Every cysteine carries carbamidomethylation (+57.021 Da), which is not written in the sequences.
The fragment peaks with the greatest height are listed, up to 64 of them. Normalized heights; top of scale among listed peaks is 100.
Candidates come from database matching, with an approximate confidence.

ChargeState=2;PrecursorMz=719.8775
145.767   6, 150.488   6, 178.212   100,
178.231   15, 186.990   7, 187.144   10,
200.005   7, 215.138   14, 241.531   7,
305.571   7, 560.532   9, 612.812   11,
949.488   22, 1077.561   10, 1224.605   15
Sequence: TLFQTK(+114.04)NSVMR - 90%
Chemical formula: C61H103N19O19S | Calculated monoisotopic mass: 1437.7398 Da | Backbone bonds with an ion: 3 of 10 | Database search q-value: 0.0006 | From protein: CTP synthase 1 (CTPS1, P17812) | Taxon: Homo sapiens | Measured neutral mass: 1437.740 Da
Marked peaks: 187.14 -> a2, 215.14 -> b2, 612.81 -> y9²⁺, 949.49 -> y7, 1077.56 -> y8, 1224.61 -> y9

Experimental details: organism=Homo sapiens. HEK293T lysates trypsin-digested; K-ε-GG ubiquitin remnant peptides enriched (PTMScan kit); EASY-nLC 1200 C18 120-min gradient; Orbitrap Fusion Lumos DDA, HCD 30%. Sample details: strain: HEK293T; material: cells; genotype: mysterin RING finger mutant (H4014N) overexpression; extract: K-ε-GG ubiquitin remnant peptide enrichment. The sample was digested using trypsin. Acquired on Orbitrap Fusion Lumos with HCD.